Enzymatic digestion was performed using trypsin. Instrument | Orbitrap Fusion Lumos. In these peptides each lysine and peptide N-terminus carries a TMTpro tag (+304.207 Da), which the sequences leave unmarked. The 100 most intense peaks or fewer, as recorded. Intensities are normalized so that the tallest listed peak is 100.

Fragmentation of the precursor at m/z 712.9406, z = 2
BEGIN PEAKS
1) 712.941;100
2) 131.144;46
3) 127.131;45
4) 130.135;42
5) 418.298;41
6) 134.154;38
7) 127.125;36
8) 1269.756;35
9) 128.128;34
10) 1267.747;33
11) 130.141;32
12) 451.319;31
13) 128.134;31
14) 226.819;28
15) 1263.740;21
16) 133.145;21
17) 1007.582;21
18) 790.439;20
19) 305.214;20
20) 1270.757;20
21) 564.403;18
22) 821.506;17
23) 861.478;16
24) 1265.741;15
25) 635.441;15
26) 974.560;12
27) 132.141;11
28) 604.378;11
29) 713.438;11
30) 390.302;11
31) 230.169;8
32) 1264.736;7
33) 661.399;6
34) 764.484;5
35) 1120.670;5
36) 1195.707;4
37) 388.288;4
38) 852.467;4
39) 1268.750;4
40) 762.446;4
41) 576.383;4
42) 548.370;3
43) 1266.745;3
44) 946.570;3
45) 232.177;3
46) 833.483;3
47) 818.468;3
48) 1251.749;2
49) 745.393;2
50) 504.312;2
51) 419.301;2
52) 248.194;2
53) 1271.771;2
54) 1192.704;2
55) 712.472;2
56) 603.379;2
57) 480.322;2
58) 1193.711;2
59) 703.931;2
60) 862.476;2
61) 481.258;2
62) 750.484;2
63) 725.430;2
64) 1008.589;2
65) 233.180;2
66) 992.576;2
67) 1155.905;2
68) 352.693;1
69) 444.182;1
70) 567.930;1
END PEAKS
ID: LWGEALK - 99%
Calculated monoisotopic mass: 1423.8684 Da
Matched intensity: 75%
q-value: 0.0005
Residues the ladder does not order: none
Fragment ions: 127.125 reporter ion, 127.131 reporter ion, 128.128 reporter ion, 128.134 reporter ion, 130.135 reporter ion, 130.141 reporter ion, 131.144 reporter ion, 132.141 reporter ion, 133.145 reporter ion, 134.154 reporter ion, 305.214 tag ion, 390.302 a1+, 418.298 b1+, 419.301 b1+ 13C, 451.319 y1+, 564.403 y2+, 576.383 a2+, 604.378 b2+, 635.441 y3+, 661.399 b3+, 703.931 p-H2O++, 712.941 p++, 713.438 p++ 13C, 762.446 a4+, 764.484 y4+, 790.439 b4+, 821.506 y5+, 833.483 a5+, 861.478 b5+, 862.476 b5+ 13C, 946.570 a6+, 974.560 b6+, 1007.582 y6+, 1008.589 y6+ 13C